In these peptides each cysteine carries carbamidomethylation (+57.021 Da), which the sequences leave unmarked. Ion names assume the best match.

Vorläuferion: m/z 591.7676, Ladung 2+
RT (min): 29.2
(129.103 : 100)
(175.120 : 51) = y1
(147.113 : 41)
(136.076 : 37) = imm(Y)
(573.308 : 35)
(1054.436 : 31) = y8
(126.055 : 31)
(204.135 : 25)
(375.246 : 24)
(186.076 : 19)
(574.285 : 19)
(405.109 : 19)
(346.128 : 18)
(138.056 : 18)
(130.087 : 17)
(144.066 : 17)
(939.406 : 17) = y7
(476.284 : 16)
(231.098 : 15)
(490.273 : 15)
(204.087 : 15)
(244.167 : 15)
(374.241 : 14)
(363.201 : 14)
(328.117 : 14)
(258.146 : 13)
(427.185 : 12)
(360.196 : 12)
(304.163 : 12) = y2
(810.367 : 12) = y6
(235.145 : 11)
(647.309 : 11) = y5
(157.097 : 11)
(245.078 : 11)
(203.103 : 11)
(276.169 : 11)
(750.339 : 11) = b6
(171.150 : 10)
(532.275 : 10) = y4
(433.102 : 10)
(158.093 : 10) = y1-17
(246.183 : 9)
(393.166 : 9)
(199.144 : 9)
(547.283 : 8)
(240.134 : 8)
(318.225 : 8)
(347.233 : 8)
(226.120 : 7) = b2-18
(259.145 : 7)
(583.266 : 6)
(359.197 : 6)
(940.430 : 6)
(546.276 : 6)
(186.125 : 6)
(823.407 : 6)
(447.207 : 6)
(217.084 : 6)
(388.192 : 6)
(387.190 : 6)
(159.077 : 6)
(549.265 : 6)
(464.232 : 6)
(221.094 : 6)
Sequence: KDEYDVEER (prob. 99%)
Molecular formula: C49H75N13O21
Intensity explained: 21%
Bond coverage: 8 of 8
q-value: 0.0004
Order taken from the database: none

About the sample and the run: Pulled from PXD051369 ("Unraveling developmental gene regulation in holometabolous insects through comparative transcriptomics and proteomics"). The sample was taken from Bombyx mori. Sample conditions: material: whole animal; time: pupa, day 3 post-pupation; stage: pupa. Cleaved with trypsin. Mass spectrometer Orbitrap Exploris 480, fragmentation HCD.